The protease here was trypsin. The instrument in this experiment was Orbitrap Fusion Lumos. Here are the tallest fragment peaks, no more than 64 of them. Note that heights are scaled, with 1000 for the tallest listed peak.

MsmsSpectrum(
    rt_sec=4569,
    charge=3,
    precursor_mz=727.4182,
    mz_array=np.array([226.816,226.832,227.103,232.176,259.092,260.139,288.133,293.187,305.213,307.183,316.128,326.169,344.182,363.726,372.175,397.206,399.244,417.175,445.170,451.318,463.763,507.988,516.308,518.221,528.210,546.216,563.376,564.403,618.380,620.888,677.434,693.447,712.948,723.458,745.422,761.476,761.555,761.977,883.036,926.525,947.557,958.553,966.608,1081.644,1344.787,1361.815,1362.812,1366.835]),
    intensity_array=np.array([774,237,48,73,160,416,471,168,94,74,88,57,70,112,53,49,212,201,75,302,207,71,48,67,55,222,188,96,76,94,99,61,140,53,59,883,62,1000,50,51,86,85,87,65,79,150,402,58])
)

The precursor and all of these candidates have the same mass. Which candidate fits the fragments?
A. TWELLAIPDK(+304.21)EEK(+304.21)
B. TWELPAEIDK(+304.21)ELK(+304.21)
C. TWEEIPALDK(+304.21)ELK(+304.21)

C (TWEEIPALDK(+304.21)ELK(+304.21)). Series b and y, matched ions: 3 for A, 8 for B and 11 for C.

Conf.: very strong
Fragment assignments:
ion	m/z
y1	451.318
y2	564.403
y3	693.447
y4²⁺	563.376
y5²⁺	620.888
y6²⁺	677.434
y7²⁺	712.948
y8²⁺	761.476
b2	288.133
b3	417.175
b4	546.216
b4-H2O	528.210
a2	260.139
a4	518.221
int(EEI)	372.175
int(PALD)	397.206
int(WEE)	445.170
int(PALDK(+304.21)E)	958.553
cleaved tag	305.213
y8²⁺ M+1	761.977